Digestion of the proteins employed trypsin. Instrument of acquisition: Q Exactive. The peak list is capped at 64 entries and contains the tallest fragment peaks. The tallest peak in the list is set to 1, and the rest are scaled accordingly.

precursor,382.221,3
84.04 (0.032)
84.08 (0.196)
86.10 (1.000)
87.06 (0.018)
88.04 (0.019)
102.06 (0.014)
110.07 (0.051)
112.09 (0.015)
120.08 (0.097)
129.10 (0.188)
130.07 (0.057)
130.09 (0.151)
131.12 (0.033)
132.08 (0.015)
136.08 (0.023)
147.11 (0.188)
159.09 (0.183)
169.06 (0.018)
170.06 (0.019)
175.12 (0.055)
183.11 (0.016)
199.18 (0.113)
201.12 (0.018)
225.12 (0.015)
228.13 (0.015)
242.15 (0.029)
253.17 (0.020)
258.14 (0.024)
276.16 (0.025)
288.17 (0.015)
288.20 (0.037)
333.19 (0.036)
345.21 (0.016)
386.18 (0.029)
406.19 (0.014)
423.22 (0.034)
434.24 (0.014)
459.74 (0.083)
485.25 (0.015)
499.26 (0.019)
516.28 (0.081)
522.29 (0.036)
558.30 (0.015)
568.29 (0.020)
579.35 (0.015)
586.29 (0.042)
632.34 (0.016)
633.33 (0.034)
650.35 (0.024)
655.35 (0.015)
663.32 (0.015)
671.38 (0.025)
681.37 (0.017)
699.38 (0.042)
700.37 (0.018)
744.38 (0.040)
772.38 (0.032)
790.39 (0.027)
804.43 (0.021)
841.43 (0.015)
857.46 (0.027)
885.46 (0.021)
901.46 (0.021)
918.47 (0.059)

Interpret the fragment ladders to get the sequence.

The precursor m/z of 382.221 at charge 3+ translates to a neutral mass of 1143.641 Da.

y-ion series, C-terminus onward, starting at 19.018 (water plus a proton):
y1 147.11: +128.09 = K
y2 333.19: +186.08 = W
y3 434.24: +101.05 = T
y(n) 804.43: +370.19 = an unresolved gap
y(n) 918.47: +114.04 = N
Beyond the last y ion, up to the whole peptide (MH+): 226.18 = possibly L/I + L/I

These singly charged ions give only part of the sequence: {226.18}N{370.19}TWK.

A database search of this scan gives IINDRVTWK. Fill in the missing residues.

II weighs 226.168, for the gap of 226.18.
DRV weighs 370.196, for the gap of 370.19.
Calculated mass 1143.640 Da; observed 1143.641 Da.

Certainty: confident
Identified fragments: {"K-NH3 immonium": 84.08, "L/I immonium": 86.10, "N immonium": 87.06, "D immonium": 88.04, "R-NH3 immonium": 112.09, "y1-H2O+": 129.10, "y1-NH3+": 130.09, "y1+": 147.11, "W immonium": 159.09, "internal VT-H2O": 183.11, "a2+": 199.18, "internal VT": 201.12, "internal IN": 228.13, "y2+": 333.19, "y5++": 345.21, "internal NDR": 386.18, "y3+": 434.24, "y7++": 459.74, "internal NDRV": 485.25, "internal INDR": 499.26, "y8++": 516.28, "y6+": 804.43, "y7-NH3+": 901.46, "y7+": 918.47}